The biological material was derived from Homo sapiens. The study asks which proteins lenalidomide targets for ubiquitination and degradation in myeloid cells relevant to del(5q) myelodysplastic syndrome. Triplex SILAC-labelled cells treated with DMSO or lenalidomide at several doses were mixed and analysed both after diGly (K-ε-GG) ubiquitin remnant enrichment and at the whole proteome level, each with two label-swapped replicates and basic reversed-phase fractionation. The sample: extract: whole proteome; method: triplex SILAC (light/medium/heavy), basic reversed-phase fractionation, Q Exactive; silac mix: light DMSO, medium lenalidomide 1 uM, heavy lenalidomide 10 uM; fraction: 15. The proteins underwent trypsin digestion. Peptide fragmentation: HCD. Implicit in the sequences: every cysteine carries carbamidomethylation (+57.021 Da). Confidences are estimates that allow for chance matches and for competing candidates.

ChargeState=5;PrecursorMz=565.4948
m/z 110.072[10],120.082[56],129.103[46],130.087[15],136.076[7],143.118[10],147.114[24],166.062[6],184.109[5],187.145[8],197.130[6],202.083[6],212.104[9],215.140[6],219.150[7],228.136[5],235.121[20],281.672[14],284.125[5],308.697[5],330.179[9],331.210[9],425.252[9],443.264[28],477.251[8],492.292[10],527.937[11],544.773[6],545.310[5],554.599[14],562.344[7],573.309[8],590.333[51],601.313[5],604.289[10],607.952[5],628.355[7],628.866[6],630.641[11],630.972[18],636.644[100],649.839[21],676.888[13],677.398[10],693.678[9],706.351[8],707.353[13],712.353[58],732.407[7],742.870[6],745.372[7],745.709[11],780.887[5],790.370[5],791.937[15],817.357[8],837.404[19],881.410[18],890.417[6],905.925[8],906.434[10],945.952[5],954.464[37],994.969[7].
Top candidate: SNKIFVGGIPHNCGETELREYFKK, probability 90%
PTMs: only the fixed ones; From protein: DAZ-associated protein 1 (DAZAP1, Q96EP5); Location: 112-135
Peak assignments: 110.072 immonium H; 120.082 immonium F; 129.103 y(1)-H2O; 130.087 y(1)-NH3; 136.076 immonium Y; 147.114 y(1); 202.083 b(2); 228.136 internal GGI; 235.121 internal PH; 330.179 b(3); 425.252 b(4)-H2O; 443.264 b(4); 492.292 y(7)++; 573.309 b(5)-NH3; 590.333 b(5); 604.289 y(14)+++; 636.644 y(15)+++; 712.353 y(18)+++; 745.372 y(19)+++; 745.709 y(19)+++ isotope; 837.404 y(13)++; 945.952 y(15)-NH3++; 954.464 y(15)++